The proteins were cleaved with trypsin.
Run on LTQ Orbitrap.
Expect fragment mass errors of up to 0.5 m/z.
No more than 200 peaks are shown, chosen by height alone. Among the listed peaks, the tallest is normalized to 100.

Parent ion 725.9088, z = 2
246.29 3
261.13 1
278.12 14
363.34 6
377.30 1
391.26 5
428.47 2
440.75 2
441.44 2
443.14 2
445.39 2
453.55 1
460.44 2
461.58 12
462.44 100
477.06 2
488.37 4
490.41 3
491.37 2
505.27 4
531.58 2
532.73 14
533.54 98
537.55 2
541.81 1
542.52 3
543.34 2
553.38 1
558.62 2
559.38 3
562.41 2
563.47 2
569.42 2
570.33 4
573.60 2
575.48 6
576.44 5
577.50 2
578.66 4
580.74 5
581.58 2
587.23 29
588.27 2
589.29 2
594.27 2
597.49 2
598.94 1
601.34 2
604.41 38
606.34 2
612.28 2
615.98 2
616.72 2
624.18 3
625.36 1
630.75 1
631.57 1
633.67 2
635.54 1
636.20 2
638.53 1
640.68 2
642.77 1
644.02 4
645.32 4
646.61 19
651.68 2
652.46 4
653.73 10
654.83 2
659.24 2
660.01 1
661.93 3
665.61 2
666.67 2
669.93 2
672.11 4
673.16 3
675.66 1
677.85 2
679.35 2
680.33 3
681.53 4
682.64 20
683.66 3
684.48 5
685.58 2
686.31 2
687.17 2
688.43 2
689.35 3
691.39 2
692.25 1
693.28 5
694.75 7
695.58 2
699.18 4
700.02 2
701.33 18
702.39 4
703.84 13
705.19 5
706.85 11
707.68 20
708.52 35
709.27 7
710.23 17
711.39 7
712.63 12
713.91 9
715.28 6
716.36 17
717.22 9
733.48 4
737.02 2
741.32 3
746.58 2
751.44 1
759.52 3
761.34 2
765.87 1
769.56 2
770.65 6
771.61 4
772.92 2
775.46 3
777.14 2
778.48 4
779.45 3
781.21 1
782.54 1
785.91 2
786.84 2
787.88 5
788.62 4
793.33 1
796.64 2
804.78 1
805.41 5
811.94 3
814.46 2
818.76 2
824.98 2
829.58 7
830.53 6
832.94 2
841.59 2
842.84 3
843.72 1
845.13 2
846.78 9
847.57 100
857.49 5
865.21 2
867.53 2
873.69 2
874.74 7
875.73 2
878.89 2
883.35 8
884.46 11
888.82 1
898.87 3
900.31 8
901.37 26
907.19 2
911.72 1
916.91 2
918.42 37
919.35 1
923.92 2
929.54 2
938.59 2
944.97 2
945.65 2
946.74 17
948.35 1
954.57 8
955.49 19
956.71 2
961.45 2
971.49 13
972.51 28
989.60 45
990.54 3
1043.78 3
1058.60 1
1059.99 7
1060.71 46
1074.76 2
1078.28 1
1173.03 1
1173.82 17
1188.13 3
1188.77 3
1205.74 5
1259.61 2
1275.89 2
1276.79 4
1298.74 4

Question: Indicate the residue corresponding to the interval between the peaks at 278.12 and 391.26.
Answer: The distance between the peaks is 113.14, which fits the residue mass of leucine or isoleucine (L/I), 113.08.

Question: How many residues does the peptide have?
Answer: A total of 13 residues.

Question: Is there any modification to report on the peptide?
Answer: Yes, this peptide has a heavy SILAC label on R13.

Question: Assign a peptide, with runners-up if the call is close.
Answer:
1) YNINVNSIAPLAR(+6) (prob. 0.99)

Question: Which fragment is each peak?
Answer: b2 = 278.12 | a3 = 363.34 | b3 = 391.26 | y4-NH3 = 445.39 | y4 = 462.44 | b4-NH3 = 488.37 | b4 = 505.27 | y5 = 533.54 | b5-NH3 or y11 2+ = 587.23 | b5 = 604.41 | y6 = 646.61 | b6-NH3 = 701.33 | b6-NH3 iso1 = 702.39 | y7 = 733.48 | b7 = 805.41 | y8-H2O = 829.58 | y8 = 847.57 | b8 = 918.42 | b8 iso1 = 919.35 | y9 = 946.74 | b9-H2O = 971.49 | b9-NH3 = 972.51 | b9 = 989.60 | b9 iso1 = 990.54 | y10 = 1060.71 | y11 = 1173.82

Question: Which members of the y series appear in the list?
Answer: y4, y5, y6, y7, y8, y9, y10 and y11.

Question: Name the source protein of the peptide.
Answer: Peroxisomal hydratase-dehydrogenase-epimerase (FOX2, Q02207), residues 186 to 198.

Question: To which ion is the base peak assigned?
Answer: Identity of m/z 462.44: y4 - the last 4 residues (PLAR), charge 1+.

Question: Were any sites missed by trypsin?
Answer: None were missed.